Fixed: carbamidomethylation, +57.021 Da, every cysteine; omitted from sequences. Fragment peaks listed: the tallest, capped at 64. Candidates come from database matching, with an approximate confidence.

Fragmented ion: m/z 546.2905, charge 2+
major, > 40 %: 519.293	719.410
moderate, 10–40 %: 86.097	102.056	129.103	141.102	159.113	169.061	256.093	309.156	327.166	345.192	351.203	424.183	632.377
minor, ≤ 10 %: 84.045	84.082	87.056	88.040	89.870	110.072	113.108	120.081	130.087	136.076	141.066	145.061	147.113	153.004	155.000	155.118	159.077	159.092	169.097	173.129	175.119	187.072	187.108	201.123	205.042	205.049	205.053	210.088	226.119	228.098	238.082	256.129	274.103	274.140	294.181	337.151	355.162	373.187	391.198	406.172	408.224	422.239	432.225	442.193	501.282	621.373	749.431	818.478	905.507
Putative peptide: EGSVSIPAGFK
Reliability: 0.99
Competing matches: none found
PTMs: none
Chemical formula: C49H78N12O16
Theoretical neutral mass: 1090.5659 Da
Bond coverage: 9 of 10
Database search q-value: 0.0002
Annotation:
519.293 → y5
719.410 → y7
86.097 → immonium L/I
159.113 → internal SV-CO
256.093 → b3-H2O
632.377 → y6
351.203 → y3
141.102 → internal PA-CO
169.061 → b2-H2O
129.103 → y1-H2O
102.056 → a1
169.097 → internal PA
226.119 → internal PAG
373.187 → internal PAGF
274.103 → b3
84.045 → immonium E-H2O
147.113 → y1
187.072 → b2
187.108 → internal SV
355.162 → b4-H2O
818.478 → y8
294.181 → y2
442.193 → b5-H2O
422.239 → y4
84.082 → immonium K-NH3
173.129 → internal SI-CO
120.081 → immonium F
256.129 → internal SVS-H2O
130.087 → y1-NH3
201.123 → internal SI
159.077 → a2
274.140 → internal SVS
905.507 → y9
145.061 → internal GS

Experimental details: Enzymatic digestion was performed using trypsin. Run on Q Exactive.